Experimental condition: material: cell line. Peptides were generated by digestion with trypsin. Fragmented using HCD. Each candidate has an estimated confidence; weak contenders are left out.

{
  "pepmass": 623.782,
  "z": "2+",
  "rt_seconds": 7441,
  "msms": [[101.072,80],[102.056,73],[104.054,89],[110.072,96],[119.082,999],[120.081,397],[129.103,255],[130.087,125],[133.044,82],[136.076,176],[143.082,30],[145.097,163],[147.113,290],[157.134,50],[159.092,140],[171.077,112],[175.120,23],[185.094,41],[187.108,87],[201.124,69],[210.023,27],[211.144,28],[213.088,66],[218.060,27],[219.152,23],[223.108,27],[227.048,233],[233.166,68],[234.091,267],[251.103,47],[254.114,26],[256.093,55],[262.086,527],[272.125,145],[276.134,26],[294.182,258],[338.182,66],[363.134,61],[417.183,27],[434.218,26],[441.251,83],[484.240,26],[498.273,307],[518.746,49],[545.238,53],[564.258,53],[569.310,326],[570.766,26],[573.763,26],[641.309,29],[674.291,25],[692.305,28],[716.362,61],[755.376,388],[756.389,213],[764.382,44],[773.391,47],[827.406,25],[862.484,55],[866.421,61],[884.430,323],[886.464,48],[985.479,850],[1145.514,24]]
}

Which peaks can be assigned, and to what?
985.48  y8
262.09  b2
120.08  F immonium
569.31  y5
884.43  y7
498.27  y4
147.11  y1
234.09  a2
294.18  y2
129.10  y1-H2O
159.09  W immonium
130.09  y1-NH3
441.25  y3
133.04  C(cam) immonium
102.06  E immonium
363.13  b3
866.42  y7-H2O
564.26  y9-H2O²⁺
484.24  y8-H2O²⁺
276.13  internal-AGF
1145.51  y9

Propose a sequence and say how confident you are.
TC[+57.0215]TEWAGFFK, confident, 99%

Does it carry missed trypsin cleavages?
Missed sites: 0.

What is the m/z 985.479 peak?
Assignment for m/z 985.479: y8, i.e. the last 8 residues (TEWAGFFK), charge 1+.